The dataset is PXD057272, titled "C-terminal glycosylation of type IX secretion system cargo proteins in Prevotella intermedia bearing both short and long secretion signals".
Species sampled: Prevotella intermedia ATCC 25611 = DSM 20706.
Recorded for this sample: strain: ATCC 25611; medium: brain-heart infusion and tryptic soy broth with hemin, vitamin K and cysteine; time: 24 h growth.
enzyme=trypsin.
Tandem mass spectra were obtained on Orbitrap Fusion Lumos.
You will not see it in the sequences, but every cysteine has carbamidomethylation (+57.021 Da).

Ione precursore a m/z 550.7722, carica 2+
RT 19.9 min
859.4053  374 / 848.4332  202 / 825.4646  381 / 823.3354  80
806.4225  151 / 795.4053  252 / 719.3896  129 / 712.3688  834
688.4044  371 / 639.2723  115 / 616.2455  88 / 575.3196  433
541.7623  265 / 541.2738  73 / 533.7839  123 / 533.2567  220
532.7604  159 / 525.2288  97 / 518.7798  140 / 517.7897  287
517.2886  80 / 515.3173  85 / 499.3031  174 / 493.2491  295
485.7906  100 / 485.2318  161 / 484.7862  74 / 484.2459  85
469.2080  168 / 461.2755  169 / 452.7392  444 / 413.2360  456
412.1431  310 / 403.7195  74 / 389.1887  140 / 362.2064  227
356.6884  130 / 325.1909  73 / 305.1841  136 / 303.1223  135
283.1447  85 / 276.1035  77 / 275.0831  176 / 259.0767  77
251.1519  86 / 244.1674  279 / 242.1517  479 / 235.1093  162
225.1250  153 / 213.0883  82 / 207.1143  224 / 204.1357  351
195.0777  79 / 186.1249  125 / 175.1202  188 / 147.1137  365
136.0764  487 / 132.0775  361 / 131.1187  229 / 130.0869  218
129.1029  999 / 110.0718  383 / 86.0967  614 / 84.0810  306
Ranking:
#1 NCHINVGTGK via the M+1 peak: 90%
#2 IQM(+15.99)PDQQPK: 5%
Calculated mass: 1098.5240 Da; Backbone bonds with an ion: 9 of 9; Measured neutral mass: 1099.530 Da (M+1 peak); Order not shown by the fragments: none
What each peak is, taking the likeliest candidate:
mz,ion
84.0810,imm K-NH3
86.0967,imm L/I
110.0718,imm H
129.1029,y1-H2O
130.0869,y1-NH3
147.1137,y1
186.1249,y2-H2O
204.1357,y2
275.0831,b2
305.1841,y3
362.2064,y4
412.1431,b3
413.2360,y8++
461.2755,y5
484.2459,y9-H2O++
493.2491,y9++
525.2288,b4
541.2738,precursor-H2O++
541.7623,precursor-NH3++
575.3196,y6
639.2723,b5
688.4044,y7
825.4646,y8